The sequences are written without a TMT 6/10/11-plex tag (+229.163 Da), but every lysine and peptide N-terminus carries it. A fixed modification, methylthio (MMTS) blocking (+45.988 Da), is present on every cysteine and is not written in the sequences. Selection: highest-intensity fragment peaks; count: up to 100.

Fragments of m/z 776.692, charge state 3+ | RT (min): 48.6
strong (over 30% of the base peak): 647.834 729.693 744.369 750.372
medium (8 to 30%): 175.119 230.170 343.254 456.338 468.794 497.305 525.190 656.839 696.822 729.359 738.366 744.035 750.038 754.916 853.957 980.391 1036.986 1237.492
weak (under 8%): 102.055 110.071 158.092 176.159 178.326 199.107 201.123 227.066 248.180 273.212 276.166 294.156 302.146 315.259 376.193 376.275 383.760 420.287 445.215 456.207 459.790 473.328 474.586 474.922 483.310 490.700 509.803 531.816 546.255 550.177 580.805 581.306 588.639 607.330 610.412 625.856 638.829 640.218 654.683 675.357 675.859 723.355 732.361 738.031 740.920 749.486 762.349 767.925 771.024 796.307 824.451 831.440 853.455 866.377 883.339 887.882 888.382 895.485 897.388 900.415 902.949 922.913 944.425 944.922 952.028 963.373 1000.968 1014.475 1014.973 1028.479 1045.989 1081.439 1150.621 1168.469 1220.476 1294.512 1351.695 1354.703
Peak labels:
whole tag	230.170
y5	525.190
b2	456.338
b7-H2O++	468.794
b1	343.254
y10	980.391
b8-H2O++	497.305
y1	175.119
a1	315.259
y12	1168.469
parent-NH3+++	771.024
b5++	383.760
b5-NH3	749.486
y1-NH3	158.092
y10++	490.700
y8	796.307
y11	1081.439
y6	640.218
y9	883.339
b9++ iso1	581.306
b9++	580.805
y3-NH3	302.146
y10-NH3	963.373
y4	376.193
int. PSGVD	456.207
b4	610.412
Likeliest peptide: IIPGRTSGCSTPSGVDCGSGR
Confidence: almost certain, 99%
PTMs: only the fixed ones
Elemental formula: C89[13C]4H159N28[15N]O32S4
Monoisotopic mass: 2327.0693 Da
Share of listed intensity explained: 24%
Backbone bonds with an ion: 13 of 20
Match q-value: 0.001
From protein: PDZ and LIM domain protein 3 (Pdlim3, A0A1B0GSX6)
Residues: 127-147
Species: Mus musculus
Neutral mass: 2327.054 Da
Specificity: one end was not made by the enzyme

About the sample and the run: The sample derives from Mus musculus. Recorded for this sample: strain: C57BL/6J; material: quadriceps muscle; extract: TiO2 phosphopeptide enrichment (acetyl-lysine flow-through); sex: female; mixed groups: young, aged, aged + Corylin, pooled reference. The enzyme used for digestion was trypsin. What were the spectra measured on? Orbitrap Fusion Lumos.